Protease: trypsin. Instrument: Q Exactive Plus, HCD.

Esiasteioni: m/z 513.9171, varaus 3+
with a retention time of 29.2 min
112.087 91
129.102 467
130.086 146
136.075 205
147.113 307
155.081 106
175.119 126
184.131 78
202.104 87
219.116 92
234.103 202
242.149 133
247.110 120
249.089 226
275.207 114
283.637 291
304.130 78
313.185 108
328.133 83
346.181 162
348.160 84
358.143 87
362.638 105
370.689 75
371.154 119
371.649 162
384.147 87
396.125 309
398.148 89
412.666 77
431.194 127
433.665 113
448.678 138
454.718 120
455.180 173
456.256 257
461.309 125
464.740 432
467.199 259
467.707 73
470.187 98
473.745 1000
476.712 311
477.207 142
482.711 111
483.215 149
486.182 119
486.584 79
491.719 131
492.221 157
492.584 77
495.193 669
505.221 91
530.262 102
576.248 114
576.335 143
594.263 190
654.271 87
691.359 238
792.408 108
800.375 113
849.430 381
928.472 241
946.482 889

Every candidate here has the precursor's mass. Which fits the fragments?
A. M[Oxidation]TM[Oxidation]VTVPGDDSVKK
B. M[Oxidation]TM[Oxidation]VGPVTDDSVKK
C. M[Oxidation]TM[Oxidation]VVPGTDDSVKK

Candidate C: M[Oxidation]TM[Oxidation]VVPGTDDSVKK. Count of matched b and y ions: 9 for A, 10 for B and 14 for C.

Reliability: firm
Marked peaks: 129.102 -> y1-H2O, 130.086 -> y1-NH3, 147.113 -> y1, 155.081 -> internal PG, 219.116 -> internal M[Oxidation]V-CO, 247.110 -> internal M[Oxidation]V, 249.089 -> b2, 275.207 -> y2, 346.181 -> y6(2+), 348.160 -> internal TM[Oxidation]V, 371.154 -> internal PGTD, 396.125 -> b3, 431.194 -> b4-CH4SO, 461.309 -> y4, 464.740 -> y9-H2O(2+), 467.199 -> a4, 473.745 -> y9(2+), 486.182 -> internal PGTDD, 492.584 -> precursor-CH4SO(3+), 495.193 -> b4, 530.262 -> b5-CH4SO, 576.248 -> b5-H2O, 576.335 -> y5, 594.263 -> b5, 691.359 -> y6, 792.408 -> y7, 849.430 -> y8, 928.472 -> y9-H2O, 946.482 -> y9